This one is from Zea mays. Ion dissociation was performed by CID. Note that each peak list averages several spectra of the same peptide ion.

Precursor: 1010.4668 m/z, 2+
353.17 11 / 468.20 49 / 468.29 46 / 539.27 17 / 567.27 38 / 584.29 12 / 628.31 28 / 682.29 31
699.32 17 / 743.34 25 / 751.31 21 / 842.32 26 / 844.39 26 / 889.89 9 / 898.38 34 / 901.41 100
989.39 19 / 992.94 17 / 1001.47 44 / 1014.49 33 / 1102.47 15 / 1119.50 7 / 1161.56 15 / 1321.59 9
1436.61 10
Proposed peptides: {"QLGADVDC(+57.02)FLGTDC(+57.02)PPVR": "99%"}
Modifications: carbamidomethylation on C8 and carbamidomethylation on C14; Calculated monoisotopic mass: 2018.9190 Da; Stretches of unproven order: Q1-L2, G3-V6, P15-R18
Fragment matches:
  353.17 b4-17
  468.20 b5-17
  468.29 y4
  567.27 b6-17
  584.29 b6
  628.31 y5
  682.29 b7-17
  699.32 b7
  743.34 y6
  842.32 b8-17
  844.39 y7
  889.89 y16^2
  901.41 y8
  989.39 b9-17
  1014.49 y9
  1102.47 b10-17
  1119.50 b10
  1161.56 y10
  1321.59 y11
  1436.61 y12